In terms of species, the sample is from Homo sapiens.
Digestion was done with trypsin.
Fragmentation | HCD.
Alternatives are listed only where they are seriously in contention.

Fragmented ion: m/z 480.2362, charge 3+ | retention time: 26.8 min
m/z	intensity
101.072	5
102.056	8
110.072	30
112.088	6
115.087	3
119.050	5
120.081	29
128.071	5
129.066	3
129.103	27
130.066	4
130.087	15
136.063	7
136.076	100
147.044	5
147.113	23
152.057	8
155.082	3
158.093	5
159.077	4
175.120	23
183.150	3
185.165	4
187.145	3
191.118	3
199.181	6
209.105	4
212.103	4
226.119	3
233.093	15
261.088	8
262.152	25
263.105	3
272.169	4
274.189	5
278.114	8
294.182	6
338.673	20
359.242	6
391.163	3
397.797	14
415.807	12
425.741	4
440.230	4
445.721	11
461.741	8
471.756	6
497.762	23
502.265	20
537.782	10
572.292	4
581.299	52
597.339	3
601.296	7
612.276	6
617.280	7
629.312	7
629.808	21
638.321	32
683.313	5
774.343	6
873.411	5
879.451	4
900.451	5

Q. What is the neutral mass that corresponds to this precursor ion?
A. Taking the proton mass 1.00728 off the m/z and then multiplying by 3 gives 1437.687 Da.

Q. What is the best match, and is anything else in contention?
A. YNSALVDREESR - 99%

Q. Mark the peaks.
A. imm(E) = 102.056, imm(R-NH3) = 112.088, imm(Y) = 136.076, y1-NH3 = 158.093, internal-SA = 159.077, y1 = 175.120, b2-NH3 = 261.088, y2 = 262.152, b2 = 278.114, y5^2+ = 338.673, y7^2+ = 445.721, y8^2+ = 502.265, y9^2+ = 537.782, y10-H2O^2+ = 572.292, y10^2+ = 581.299, y11-H2O^2+ = 629.312, y11-NH3^2+ = 629.808, y11^2+ = 638.321, y6-NH3 = 774.343, y7-NH3 = 873.411

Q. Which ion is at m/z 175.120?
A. m/z 175.120 is labelled y1, which refers to the last residue (R), charge 1+.

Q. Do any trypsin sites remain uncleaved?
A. Missed cleavages: 1; C-terminal to R8.